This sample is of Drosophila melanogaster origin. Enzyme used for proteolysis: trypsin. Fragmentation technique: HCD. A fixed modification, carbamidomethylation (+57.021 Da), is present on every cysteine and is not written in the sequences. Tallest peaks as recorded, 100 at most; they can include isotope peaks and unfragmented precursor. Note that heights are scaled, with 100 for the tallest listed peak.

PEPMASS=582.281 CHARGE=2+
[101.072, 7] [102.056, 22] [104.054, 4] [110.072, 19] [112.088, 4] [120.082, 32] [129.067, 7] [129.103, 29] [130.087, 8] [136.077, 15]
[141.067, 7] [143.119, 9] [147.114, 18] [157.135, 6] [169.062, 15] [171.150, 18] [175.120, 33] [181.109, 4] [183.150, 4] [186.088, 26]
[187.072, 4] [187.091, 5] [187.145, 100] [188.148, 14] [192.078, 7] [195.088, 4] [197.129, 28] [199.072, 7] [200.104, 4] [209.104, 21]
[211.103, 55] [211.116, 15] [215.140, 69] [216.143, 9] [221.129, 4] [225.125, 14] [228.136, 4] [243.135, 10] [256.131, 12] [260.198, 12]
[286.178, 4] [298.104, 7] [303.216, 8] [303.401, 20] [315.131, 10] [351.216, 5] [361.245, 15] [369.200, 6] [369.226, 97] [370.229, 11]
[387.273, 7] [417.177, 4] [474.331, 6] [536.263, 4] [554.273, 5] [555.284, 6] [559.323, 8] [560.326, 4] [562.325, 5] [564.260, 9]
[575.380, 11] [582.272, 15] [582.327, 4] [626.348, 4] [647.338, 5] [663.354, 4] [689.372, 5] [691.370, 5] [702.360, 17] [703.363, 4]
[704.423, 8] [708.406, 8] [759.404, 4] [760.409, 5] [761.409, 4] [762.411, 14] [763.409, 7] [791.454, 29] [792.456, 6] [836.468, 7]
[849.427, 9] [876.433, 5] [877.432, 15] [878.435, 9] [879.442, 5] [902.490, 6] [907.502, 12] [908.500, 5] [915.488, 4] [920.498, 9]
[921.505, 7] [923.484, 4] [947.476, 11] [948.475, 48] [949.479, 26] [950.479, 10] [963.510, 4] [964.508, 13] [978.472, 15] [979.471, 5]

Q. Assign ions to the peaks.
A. y(1) = 175.120, y(3) = 369.226, y(6) = 702.360, y(7) = 849.427, y(8) = 978.472, b(2) = 186.088, b(3) = 315.131, y(3)-H2O = 351.216, b(2)-NH3 = 169.062, b(3)-NH3 = 298.104, imm. Q = 101.072, imm. E = 102.056, imm. R-NH3 = 112.088, imm. F = 120.082, b(2) isotope = 187.091, y(3) isotope = 370.229, y(6) isotope = 703.363, y(8) isotope = 979.471

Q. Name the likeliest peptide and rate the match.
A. GQEFFADPPR - near certain

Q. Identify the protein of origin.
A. GH23780p (ND-15, Q7K1C0), residues 88 to 97.

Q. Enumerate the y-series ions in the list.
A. y1, y3, y6, y7 and y8.

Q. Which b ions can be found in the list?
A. b2 and b3.